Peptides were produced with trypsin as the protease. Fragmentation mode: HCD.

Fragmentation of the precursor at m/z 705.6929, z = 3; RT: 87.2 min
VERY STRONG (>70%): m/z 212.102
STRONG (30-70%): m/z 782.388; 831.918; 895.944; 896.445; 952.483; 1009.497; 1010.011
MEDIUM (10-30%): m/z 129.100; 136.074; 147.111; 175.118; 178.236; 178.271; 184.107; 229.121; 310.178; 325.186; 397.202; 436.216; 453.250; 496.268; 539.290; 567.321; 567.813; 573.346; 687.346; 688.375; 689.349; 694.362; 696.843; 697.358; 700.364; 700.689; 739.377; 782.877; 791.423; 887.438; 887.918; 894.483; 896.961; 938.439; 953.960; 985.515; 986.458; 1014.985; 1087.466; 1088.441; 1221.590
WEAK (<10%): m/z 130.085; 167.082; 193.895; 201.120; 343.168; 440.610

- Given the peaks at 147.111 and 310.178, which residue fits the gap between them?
  The distance between the peaks is 163.067, which fits the residue mass of tyrosine (Y), 163.063.

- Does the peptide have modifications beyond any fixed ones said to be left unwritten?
  Nope.

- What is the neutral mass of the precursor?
  The m/z less the proton mass (1.00728), all multiplied by 3, is 2114.057 Da.

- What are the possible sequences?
  PNIQVWRPADGNEVSAAYK
How sure: high, 99%
Competing matches: -

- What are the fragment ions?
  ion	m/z
y(1)	147.111
y(2)	310.178
y(5)	539.290
y(12)	1221.590
y(13)²⁺	689.349
y(14)²⁺	782.388
y(15)²⁺	831.918
y(16)²⁺	895.944
y(17)²⁺	952.483
y(18)²⁺	1009.497
b(2)	212.102
b(3)	325.186
b(4)	453.250
b(7)	894.483
b(8)²⁺	496.268
b(13)²⁺	739.377
y(1)-NH3	130.085
y(16)-NH3²⁺	887.438
b(4)-NH3	436.216
a(2)	184.107
immonium Y	136.074
y(16)²⁺ iso1	896.445

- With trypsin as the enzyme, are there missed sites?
  Count: 0.

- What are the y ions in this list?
  y1, y2, y5, y12, y13, y14, y15, y16, y17 and y18.

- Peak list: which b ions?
  b2, b3, b4, b7, b8 and b13.